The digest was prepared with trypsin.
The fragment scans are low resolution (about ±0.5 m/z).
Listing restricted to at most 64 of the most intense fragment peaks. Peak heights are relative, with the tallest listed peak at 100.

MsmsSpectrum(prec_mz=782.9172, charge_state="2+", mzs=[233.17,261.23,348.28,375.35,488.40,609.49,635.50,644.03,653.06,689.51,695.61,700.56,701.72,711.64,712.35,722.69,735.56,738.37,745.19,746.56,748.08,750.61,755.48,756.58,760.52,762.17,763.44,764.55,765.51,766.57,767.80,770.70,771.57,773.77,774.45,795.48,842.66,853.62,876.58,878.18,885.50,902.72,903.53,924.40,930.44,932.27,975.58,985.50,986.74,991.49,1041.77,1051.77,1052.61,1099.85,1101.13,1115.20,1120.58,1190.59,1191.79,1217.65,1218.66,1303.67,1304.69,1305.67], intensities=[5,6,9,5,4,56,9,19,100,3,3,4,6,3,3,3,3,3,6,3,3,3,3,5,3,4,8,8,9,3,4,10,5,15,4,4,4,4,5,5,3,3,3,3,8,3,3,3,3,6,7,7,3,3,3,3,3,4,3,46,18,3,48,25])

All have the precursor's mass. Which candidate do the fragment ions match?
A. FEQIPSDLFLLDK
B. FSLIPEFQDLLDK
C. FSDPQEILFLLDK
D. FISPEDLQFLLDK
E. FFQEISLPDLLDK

D.

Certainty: 0.99
Annotation: a2 (233.17) | b2 (261.23) | b3 (348.28) | y3 (375.35) | y4 (488.40) | y10^2 (609.49) | y5 (635.50) | y11-H2O^2 (644.03) | y11^2 (653.06) | b6 (689.51) | y6 (763.44) | parent-H2O^2 (773.77) | y7 (876.58) | b8 (930.44) | y8 (991.49) | y9 (1120.58) | b10 (1190.59) | y10 (1217.65) | y10 iso1 (1218.66) | b11 (1303.67) | y11 (1304.69) | y11 iso1 (1305.67)